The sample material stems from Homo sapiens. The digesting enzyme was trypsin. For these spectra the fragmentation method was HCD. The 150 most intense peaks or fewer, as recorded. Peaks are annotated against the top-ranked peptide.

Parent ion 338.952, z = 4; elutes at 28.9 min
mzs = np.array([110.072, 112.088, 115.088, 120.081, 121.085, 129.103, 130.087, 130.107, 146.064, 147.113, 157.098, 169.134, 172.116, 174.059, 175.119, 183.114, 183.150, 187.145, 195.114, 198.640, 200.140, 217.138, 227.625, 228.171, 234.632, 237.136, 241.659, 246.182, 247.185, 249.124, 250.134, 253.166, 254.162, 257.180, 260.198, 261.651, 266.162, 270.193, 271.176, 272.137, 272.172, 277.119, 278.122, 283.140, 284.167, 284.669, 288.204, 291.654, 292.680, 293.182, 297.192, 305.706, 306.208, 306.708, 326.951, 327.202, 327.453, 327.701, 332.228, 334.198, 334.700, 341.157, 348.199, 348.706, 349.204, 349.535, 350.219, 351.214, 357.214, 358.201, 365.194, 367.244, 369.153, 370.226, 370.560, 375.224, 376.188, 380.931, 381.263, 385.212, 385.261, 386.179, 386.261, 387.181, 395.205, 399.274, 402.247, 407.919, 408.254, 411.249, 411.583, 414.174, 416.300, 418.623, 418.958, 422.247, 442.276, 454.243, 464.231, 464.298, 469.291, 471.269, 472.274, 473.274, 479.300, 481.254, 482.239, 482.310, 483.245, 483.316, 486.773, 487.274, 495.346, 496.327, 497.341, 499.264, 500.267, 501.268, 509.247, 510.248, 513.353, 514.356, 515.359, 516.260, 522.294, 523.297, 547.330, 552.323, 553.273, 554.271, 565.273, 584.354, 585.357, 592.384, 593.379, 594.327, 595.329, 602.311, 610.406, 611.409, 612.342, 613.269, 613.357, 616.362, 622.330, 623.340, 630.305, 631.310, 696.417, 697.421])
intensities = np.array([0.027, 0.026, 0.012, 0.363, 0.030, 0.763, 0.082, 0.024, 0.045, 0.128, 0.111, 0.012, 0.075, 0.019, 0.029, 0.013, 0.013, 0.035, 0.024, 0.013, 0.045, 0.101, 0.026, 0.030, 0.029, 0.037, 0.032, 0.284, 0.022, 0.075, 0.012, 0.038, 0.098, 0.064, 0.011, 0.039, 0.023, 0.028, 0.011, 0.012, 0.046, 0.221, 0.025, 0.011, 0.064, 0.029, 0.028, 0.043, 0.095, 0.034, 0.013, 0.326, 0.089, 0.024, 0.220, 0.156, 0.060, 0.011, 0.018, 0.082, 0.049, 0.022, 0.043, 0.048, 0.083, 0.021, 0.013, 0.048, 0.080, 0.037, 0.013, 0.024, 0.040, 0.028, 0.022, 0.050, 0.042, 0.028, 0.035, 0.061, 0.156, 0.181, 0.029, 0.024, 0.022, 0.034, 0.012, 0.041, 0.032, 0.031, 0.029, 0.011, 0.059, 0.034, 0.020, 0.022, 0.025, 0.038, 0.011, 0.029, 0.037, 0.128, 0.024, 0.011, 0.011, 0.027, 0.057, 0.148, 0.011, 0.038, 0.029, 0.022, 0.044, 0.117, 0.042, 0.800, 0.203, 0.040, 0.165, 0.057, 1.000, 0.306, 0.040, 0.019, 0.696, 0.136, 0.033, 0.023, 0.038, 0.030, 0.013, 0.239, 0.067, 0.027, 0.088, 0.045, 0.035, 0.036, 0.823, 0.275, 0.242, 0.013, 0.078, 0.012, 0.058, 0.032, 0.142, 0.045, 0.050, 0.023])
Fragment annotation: 147.113 [y1]; 260.198 [y2]; 416.300 [y3]; 513.353 [y4]; 257.180 [y4++]; 610.406 [y5]; 305.706 [y5++]; 370.226 [y9+++]; 407.919 [y10+++]; 516.260 [b4]; 630.305 [b5]; 129.103 [y1-H2O]; 130.087 [y1-NH3]; 399.274 [y3-NH3]; 200.140 [y3-NH3++]; 495.346 [y4-H2O]; 496.327 [y4-NH3]; 593.379 [y5-NH3]; 297.192 [y5-NH3++]; 217.138 [a2]; 602.311 [a5]; 351.214 [int. PPR]; 367.244 [int. PRL]; 386.179 [int. RDN]; 464.298 [int. LPPR]; 499.264 [int. IRDN]; 112.088 [imm(R-NH3)]; 130.107 [y1-H2O isotope]; 306.208 [y5++ isotope]; 306.708 [y5++ 2nd isotope]; 370.560 [y9+++ isotope]; 387.181 [int. RDN isotope]; 408.254 [y10+++ isotope]; 500.267 [int. IRDN isotope]; 501.268 [int. IRDN 2nd isotope]; 514.356 [y4 isotope]; 515.359 [y4 2nd isotope]; 611.409 [y5 isotope]; 631.310 [b5 isotope]
Best match: MIRDNLPPRLK
Certainty: near certain
Molecular formula: C59H105N19O15S
Theoretical neutral mass: 1351.7758 Da
Matched intensity: 49%
Bonds covered: 9 of 10
Taxon: Homo sapiens
Residues whose order the peaks leave open: R3-D4